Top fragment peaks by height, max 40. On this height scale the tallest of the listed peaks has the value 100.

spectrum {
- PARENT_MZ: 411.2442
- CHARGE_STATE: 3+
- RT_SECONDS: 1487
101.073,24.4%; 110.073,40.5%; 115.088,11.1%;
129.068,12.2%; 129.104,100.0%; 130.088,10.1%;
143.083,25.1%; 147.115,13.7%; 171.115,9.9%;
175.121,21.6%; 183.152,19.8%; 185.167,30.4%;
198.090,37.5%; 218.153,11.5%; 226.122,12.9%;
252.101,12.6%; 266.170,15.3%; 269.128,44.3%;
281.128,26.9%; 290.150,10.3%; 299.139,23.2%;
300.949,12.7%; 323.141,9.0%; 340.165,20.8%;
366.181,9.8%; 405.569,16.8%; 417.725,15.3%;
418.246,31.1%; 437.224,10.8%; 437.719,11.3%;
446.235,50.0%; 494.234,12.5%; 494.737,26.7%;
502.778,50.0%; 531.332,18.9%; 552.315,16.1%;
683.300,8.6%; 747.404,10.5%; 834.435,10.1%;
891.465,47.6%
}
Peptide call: KVIGSSEIKDR
ID confidence: very high, 99%
Molecular formula: C52H94N16O18
Explained intensity: 36%
Bonds covered: 9 of 10
Observed mass: 1230.711 Da
Residues whose order the peaks leave open: S6-E7
Identified fragments:
y1 +R: 175.121
y2 +D: 290.150
y3 +K: 418.246
y4 +I: 531.332
y4²⁺: 266.170
y6 +SE: 747.404
y7 +S: 834.435
y7²⁺: 417.725
y8 +G: 891.465
y8²⁺: 446.235
y9²⁺ +I: 502.778
y10²⁺ +V: 552.315
y8-NH3²⁺: 437.719
p-NH3³⁺: 405.569

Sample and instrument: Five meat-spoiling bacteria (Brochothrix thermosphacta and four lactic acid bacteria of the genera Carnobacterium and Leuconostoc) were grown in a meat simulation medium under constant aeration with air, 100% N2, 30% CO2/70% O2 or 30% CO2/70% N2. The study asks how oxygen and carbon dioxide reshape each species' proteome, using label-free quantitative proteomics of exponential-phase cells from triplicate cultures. Recorded for this sample: material: bacterial cells; medium: meat simulation medium; time: exponential growth phase. Protease: trypsin. Data were collected with HCD fragmentation on Q Exactive HF-X.